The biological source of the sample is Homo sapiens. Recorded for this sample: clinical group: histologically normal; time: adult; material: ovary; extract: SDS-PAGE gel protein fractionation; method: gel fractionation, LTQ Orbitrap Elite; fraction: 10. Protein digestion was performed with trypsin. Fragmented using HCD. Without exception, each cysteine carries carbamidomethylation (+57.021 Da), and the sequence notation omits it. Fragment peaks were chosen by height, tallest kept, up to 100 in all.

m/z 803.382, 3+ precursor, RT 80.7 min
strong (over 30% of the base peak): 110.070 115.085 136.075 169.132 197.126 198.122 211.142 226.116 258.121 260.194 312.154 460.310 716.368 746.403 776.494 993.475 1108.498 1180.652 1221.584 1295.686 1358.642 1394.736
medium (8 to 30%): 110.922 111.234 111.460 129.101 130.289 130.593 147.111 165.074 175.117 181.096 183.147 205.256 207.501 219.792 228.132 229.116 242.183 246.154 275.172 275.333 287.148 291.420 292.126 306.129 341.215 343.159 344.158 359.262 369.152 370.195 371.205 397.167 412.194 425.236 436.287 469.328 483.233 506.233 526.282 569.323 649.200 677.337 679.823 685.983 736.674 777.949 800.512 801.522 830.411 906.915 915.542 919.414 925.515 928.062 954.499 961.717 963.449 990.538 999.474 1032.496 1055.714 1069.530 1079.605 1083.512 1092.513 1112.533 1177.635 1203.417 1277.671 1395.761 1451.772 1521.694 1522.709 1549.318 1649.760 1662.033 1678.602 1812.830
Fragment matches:
175.12 y1 +R
246.15 y2 +A
506.23 y4 +ME
716.37 y6 +PL
830.41 y7 +N
993.48 y8 +Y
1108.50 y9 +D
1221.58 y10 +I
1358.64 y11 +H
679.82 y11²⁺
1521.69 y12 +Y
1649.76 y13 +Q
1812.83 y14 +Y
906.92 y14²⁺
963.45 y15²⁺ +L
226.12 b2 +PQ
412.19 b3 +W
483.23 b4 +A
198.12 a2
371.21 WAL internal
110.07 imm(H)
136.08 imm(Y)
1522.71 y12+i
Candidate: PQWALYQYHIDYNPLMEAR
Probability correct: 90%
Modifications: none; Explained intensity: 33%; Protein match: Piwi-like protein 1 (PIWIL1, Q96J94); Precursor neutral mass: 2407.124 Da